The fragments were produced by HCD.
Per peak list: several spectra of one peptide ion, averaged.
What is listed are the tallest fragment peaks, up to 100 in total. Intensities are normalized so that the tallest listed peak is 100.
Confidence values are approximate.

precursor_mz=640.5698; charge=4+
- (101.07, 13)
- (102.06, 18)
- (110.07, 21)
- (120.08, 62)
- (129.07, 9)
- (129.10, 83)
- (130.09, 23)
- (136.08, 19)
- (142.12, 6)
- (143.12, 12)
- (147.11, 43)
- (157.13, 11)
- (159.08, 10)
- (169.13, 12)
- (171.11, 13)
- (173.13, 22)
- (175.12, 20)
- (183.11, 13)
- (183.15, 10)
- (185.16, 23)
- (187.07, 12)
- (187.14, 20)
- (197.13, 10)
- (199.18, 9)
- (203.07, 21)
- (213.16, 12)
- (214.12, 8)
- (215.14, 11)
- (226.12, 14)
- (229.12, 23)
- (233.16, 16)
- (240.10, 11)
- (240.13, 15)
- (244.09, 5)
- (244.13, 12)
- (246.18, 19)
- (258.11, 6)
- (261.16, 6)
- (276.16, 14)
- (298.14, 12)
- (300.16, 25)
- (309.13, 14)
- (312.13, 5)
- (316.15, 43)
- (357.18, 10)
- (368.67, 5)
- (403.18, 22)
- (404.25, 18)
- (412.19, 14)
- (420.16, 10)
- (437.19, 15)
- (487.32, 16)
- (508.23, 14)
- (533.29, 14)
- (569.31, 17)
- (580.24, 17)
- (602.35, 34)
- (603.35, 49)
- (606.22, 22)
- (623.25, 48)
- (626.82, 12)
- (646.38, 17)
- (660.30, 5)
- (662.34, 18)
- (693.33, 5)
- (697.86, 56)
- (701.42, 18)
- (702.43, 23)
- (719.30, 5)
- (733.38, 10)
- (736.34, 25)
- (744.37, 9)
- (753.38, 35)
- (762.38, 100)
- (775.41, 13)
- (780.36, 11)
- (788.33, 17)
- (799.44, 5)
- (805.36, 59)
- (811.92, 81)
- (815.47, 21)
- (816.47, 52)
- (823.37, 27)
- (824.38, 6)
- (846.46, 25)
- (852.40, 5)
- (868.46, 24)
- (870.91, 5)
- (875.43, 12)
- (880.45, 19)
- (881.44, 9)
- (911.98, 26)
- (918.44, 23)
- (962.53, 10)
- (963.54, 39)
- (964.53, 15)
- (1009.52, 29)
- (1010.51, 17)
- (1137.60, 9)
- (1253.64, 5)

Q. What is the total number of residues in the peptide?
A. 22 residues long.

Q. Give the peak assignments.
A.
147.11: y1 +K
276.16: y2 +E
404.25: y3 +K
533.29: y4 +E
646.38: y5 +L
775.41: y6 +E
846.46: y7 +A
1009.52: y8 +Y
1137.60: y9 +K
569.31: y9 2+
626.82: y10 2+ +D
662.34: y11 2+ +A
697.86: y12 2+ +A
762.38: y13 2+ +E
811.92: y14 2+ +V
868.46: y15 2+ +L
911.98: y16 2+ +S
129.10: y1-H2O
130.09: y1-NH3
753.38: y13-H2O 2+
606.22: b5-H2O
719.30: b6-H2O
258.11: AAD internal
300.16: VEA internal
101.07: immonium Q
102.06: immonium E
110.07: immonium H
136.08: immonium Y
1010.51: y8 iso1

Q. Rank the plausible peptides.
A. HQQAD[+43.9898]LSLVEAADKYAELEKEK
Posterior probability: 98%
Lower-ranked matches: none

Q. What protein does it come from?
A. Uncharacterized protein YibL (yibL, P0ADK8), residues 21 to 42.

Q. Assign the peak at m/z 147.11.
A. m/z 147.11: y1, the last residue (K), charge 1+.

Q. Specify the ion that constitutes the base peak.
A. Assignment for m/z 762.38: y13 2+, i.e. the last 13 residues (EAADKYAELEKEK), charge 2+.